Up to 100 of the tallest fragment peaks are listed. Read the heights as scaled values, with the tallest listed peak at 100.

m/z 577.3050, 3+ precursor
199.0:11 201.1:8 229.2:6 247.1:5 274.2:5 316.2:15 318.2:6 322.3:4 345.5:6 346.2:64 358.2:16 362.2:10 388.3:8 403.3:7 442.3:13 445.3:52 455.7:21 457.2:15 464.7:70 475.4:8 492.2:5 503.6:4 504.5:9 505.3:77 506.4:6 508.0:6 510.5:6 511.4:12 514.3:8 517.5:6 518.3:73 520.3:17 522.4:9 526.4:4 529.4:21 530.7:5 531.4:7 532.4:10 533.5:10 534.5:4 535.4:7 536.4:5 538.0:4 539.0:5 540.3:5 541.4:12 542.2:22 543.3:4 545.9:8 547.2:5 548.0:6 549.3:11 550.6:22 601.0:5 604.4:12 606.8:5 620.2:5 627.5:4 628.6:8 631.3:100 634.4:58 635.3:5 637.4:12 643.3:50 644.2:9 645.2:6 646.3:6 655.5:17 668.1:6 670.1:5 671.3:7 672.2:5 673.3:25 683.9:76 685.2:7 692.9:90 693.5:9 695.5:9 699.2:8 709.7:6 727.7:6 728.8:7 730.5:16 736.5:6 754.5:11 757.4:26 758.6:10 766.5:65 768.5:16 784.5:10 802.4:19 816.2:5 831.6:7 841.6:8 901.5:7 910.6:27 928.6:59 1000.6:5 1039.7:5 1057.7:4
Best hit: [Formyl]-AVFVDLEPTVIDEVR
How sure: 85%
Monoisotopic mass: 1728.8934 Da; Mass error: -0.1 ppm; Matched intensity: 59%; Cleavages seen: 11 of 14; Measured neutral mass: 1728.893 Da; Residues the ladder does not order: A1-V2, D5-L6, V14-R15
Fragment matches:
199.0  b2
274.2  y2
316.2  y5(2+)
318.2  a3
346.2  b3
403.3  y3
445.3  b4
455.7  y8-18(2+)
464.7  y8(2+)
518.3  y4
520.3  y9-18(2+)
529.4  y9(2+)
541.4  b10-18(2+)
550.6  b10(2+)
606.8  b11(2+)
631.3  y5
643.3  y11(2+)
655.5  b12-18(2+)
673.3  b6
683.9  y12-18(2+)
692.9  y12(2+)
730.5  y6
757.4  y13-18(2+)
766.5  y13(2+)
802.4  b7
831.6  y7
928.6  y8
1000.6  b9
1057.7  y9

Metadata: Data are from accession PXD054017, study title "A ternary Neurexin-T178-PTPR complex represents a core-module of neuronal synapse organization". Species in the dataset: Mus musculus and Rattus norvegicus. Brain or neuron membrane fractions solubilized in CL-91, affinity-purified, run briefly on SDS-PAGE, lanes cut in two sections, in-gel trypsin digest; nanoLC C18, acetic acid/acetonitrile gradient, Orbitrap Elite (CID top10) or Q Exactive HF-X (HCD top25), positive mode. Sample details: material: brain membrane fraction; treatment: affinity purification with anti-RTN4R; method: Orbitrap Elite, CID top10. Digestion of the proteins employed trypsin. MS2 resolution: low (0.5 m/z tolerance).